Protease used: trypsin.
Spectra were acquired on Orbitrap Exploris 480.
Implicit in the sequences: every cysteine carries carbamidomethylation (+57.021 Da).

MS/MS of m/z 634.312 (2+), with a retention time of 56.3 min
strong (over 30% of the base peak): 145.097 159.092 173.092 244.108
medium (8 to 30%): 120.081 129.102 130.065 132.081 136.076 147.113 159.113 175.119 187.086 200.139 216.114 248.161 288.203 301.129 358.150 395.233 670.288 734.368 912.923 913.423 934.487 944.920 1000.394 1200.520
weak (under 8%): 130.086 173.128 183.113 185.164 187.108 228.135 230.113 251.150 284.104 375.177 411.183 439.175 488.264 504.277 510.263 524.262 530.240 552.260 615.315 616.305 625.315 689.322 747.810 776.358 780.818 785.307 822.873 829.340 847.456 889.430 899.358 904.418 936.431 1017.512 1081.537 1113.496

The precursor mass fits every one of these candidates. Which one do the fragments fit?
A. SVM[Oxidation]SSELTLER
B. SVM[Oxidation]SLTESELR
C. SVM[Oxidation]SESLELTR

B, i.e. SVM[Oxidation]SLTESELR.

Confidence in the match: 0.99
Peak annotations:
| m/z | ion |
|---|---|
| 175.119 | y1 |
| 288.203 | y2 |
| 504.277 | y4 |
| 734.368 | y6 |
| 847.456 | y7 |
| 934.487 | y8 |
| 187.108 | b2 |
| 615.315 | y5-H2O |
| 159.113 | a2 |
| 625.315 | p-H2O^2 |